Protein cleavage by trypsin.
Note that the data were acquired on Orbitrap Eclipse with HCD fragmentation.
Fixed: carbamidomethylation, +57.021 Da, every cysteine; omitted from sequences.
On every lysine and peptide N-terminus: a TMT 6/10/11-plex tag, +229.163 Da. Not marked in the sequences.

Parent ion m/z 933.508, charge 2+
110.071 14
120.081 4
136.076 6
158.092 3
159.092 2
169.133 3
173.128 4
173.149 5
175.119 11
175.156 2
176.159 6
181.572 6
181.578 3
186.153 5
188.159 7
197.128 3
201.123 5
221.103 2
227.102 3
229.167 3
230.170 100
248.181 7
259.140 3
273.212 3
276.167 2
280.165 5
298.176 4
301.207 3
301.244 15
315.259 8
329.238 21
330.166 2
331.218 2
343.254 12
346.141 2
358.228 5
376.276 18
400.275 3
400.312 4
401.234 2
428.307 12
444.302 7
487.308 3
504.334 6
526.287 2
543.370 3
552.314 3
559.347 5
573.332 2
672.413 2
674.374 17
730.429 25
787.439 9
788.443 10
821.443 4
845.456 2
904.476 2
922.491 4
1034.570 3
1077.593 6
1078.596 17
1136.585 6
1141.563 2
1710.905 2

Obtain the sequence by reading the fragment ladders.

The neutral mass is 1865.001 Da for the 2+ precursor at m/z 933.508.

y ladder, starting at 19.018 for water plus a proton, read from the C-terminus:
y1 376.276: +357.258 = K(+229.16)
y2 504.334: +128.058 = Q
y4 730.429: +226.095 = a gap (could be E + P, in either order)
y5 845.456: +115.027 = D
From the final y ion to the full peptide (MH+): 1020.55 = residues left unassigned

b series, reading in from the N-terminus, initial value a proton (1.007):
b1 329.238: +328.231 = V with the terminal +229.16
b2 428.307: +99.069 = V
b3 559.347: +131.040 = M
b4 674.374: +115.027 = D
b5 821.443: +147.069 = F
b6 922.491: +101.048 = T
b8 1136.585: +214.094 = a gap (could be D + V, in either order)

b 922.491 plus y 845.456 differs from the neutral mass plus two protons by 99.07 = V

These steps get as far as VVMDFTVD{226.095}QK, leaving the gaps open.

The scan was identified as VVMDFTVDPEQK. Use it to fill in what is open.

- PE: calculated 226.095, observed 226.095
The whole peptide comes to 1865.001 Da, against 1865.001 measured.

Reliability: 99%
Peaks accounted for: imm F (120.081), tag ion (230.170), a_1 (301.244), b_1 (329.238), VMD internal (346.141), y_1 (376.276), a_2 (400.312), b_2 (428.307), y_2-NH3 (487.308), y_2 (504.334), b_3 (559.347), b_4 (674.374), y_4 (730.429), b_5 (821.443), y_5 (845.456), b_6-H2O (904.476), b_6 (922.491), b_8 (1136.585)
Probably co-isolated: LTVEDPVTVEYITR, charge 2, m/z 932.52; its peaks: y_1 (175.119), y_2 (276.167), b_2 (444.302), b_3 (543.370), y_4 (552.314), b_4 (672.413), b_5 (787.439), y_9 (1077.593)